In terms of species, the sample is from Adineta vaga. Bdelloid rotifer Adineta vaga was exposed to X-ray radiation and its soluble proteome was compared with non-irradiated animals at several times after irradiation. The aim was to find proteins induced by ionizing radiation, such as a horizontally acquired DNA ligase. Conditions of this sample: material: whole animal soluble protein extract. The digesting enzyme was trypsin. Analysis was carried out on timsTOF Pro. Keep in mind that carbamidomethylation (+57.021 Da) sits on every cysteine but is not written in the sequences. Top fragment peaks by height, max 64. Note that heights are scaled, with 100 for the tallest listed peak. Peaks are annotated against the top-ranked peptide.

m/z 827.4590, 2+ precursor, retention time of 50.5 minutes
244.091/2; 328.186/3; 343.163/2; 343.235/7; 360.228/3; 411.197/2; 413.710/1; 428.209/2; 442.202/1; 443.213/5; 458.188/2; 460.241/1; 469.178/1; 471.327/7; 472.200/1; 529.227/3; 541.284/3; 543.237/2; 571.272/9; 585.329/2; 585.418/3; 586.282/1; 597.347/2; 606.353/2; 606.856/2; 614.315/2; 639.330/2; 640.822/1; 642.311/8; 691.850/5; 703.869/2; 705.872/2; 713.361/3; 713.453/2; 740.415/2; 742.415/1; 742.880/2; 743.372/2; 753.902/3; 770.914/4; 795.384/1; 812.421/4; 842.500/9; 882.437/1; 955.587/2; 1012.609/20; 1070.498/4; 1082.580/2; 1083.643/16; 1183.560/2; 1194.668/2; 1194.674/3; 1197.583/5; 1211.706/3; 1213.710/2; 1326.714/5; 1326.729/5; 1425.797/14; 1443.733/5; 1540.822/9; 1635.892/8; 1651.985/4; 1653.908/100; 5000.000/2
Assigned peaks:
244.091: internal-DQ
328.186: b3+
343.163: internal-VDQ
343.235: y3+
443.213: b4+
458.188: internal-DVDQ
471.327: y4+
571.272: b5+
597.347: y11-H2O++
606.353: y11++
606.856: y11++ iso1
614.315: a6+
642.311: b6+
713.453: y6+
770.914: y14++
795.384: b8-NH3+
812.421: b8+
842.500: y7+
955.587: y8+
1012.609: y9+
1070.498: b10+
1083.643: y10+
1194.674: y11-NH3+
1211.706: y11+
1326.729: y12+
1425.797: y13+
1540.822: y14+
1653.908: precursor+
Best hit: IDVDQAGLEEIKPVK, firm, 99%
Mods: none
Molecular formula: C73H124N18O25
Error: +3.0 ppm
Intensity explained: 73%
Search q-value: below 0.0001
Order not shown by the fragments: P13-K15